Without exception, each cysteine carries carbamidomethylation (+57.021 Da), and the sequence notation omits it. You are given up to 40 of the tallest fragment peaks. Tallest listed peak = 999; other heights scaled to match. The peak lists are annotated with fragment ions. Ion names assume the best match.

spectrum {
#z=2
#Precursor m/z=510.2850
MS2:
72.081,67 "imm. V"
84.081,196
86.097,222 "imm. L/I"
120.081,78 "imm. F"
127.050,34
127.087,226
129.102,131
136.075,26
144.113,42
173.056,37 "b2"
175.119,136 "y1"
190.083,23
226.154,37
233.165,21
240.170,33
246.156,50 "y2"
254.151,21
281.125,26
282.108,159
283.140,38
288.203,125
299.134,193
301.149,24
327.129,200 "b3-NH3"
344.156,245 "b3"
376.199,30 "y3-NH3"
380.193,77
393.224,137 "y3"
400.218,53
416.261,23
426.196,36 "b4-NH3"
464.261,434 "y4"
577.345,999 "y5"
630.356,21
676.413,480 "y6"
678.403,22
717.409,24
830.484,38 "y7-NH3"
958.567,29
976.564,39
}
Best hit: GDK(carb)VIAFAR, highly likely
Calculated monoisotopic mass: 1018.5560 Da
Mass error: -0.5 ppm
Share of listed intensity explained: 66%
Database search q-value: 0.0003
From protein: Malate synthase G (glcB, Q9I636)
Protein's organism: Pseudomonas aeruginosa

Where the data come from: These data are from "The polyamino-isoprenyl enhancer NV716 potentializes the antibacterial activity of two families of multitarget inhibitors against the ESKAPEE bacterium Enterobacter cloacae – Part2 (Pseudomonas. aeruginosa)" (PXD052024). Source organism: Pseudomonas aeruginosa BWHPSA046. Target proteins of the cyclophostin/cyclipostin analog inhibitor probe CyC32yne were captured from a total lysate of Pseudomonas aeruginosa PAO1 by click-chemistry activity-based protein profiling. Probe-treated lysate was compared with a DMSO control lysate by label-free proteomics. Experimental condition: strain: PAO1; material: total cell lysate; extract: streptavidin enrichment of desthiobiotin-clicked proteins. enzyme=trypsin. The peptides were measured on Q Exactive Plus. These are deconvoluted peaks, so an ion of higher charge, the precursor included, can appear at its 1+ m/z.